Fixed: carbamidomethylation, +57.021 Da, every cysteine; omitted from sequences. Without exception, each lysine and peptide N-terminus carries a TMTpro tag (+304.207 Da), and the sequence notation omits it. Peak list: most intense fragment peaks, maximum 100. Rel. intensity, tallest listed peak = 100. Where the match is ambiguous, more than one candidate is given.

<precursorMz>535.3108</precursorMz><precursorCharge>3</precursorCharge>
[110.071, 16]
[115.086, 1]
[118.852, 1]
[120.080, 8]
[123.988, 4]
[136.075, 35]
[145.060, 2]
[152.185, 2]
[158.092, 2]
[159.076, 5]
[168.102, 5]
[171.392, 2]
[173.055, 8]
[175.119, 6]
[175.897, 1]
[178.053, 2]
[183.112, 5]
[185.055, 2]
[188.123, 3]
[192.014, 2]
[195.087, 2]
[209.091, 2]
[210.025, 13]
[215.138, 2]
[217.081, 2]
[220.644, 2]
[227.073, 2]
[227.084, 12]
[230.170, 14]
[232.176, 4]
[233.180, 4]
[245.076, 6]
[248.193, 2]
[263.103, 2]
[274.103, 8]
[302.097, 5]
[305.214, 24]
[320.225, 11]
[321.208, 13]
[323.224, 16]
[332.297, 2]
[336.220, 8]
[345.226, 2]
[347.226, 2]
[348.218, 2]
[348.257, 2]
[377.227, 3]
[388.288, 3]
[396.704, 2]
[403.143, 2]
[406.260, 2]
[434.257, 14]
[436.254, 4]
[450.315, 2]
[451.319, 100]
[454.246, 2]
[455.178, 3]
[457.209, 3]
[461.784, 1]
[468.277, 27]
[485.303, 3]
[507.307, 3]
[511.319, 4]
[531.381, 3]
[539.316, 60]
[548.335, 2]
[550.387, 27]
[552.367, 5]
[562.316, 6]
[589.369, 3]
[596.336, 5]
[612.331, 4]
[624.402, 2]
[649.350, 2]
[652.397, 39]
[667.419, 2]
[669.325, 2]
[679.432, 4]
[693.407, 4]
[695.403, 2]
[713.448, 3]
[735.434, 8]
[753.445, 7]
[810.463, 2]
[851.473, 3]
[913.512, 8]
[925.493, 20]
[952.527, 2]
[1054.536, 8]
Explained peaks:
451.319	y1 +K
550.387	y2 +V
679.432	y3 +E
851.473	y5 +GD
952.527	y6 +T
468.277	b1 +Y
539.316	b2 +A
652.397	b3 +L
753.445	b4 +T
810.463	b5 +G
925.493	b6 +D
1054.536	b7 +E
735.434	b4-H2O
511.319	a2
624.402	a3
145.060	int(GD-CO)
159.076	int(TG)
173.055	int(GD)
215.138	int(LT)
217.081	int(DE-CO)
245.076	int(DE)
274.103	int(TGD)
302.097	int(GDE)
403.143	int(TGDE)
136.075	immonium Y
305.214	whole tag
Leading candidate: YALTGDEVK
Confidence: 0.99
Formula: C60[13C]14H120N12[15N]4O22
Share of listed intensity explained: 60%
Bond coverage: 8 of 8
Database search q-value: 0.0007
Observed mass: 1602.911 Da
Order not fixed by the main ion series: none

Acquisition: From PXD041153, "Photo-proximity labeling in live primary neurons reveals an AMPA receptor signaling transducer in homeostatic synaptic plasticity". The sample originates from Rattus norvegicus. Sample conditions: material: primary neurons. Digested with trypsin. The mass spectrometer used for acquisition was Orbitrap Exploris 480. Note that fragments of known charge are reported as if singly charged.